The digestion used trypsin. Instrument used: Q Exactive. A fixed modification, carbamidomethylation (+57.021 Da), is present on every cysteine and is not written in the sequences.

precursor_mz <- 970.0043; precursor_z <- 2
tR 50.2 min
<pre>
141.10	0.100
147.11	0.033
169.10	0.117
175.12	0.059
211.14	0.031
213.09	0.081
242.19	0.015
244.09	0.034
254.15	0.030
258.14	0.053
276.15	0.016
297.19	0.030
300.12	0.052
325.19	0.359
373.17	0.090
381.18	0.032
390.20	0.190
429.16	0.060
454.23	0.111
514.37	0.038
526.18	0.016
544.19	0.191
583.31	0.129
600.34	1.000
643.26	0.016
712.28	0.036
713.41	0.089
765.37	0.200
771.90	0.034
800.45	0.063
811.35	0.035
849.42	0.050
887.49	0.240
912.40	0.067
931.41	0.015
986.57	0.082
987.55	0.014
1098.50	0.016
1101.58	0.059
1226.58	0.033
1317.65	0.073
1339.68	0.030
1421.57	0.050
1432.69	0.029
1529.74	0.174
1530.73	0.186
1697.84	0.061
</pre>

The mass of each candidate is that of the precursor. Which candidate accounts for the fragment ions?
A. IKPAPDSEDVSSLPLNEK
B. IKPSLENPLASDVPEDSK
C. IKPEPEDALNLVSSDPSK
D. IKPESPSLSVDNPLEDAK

A, sequence IKPAPDSEDVSSLPLNEK.

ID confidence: 0.99
Matched peaks: int(PA-CO) = 141.10 | y1 = 147.11 | int(PA) = 169.10 | int(LP) = 211.14 | int(PD) = 213.09 | b2 = 242.19 | int(NE) = 244.09 | y2-H2O = 258.14 | y2 = 276.15 | int(KPA) = 297.19 | int(PDS) = 300.12 | int(PLN) = 325.19 | y3-NH3 = 373.17 | int(PAPD) = 381.18 | y3 = 390.20 | int(PDSE) = 429.16 | int(PLNE) = 454.23 | int(PDSED) = 544.19 | y5-NH3 = 583.31 | y5 = 600.34 | y6 = 713.41 | y14++ = 765.37 | y7 = 800.45 | y16++ = 849.42 | y8 = 887.49 | y9 = 986.57 | y10 = 1101.58 | b12 = 1226.58 | y12 = 1317.65 | b13 = 1339.68 | y13 = 1432.69 | y14 = 1529.74 | y14 isotope = 1530.73 | y16 = 1697.84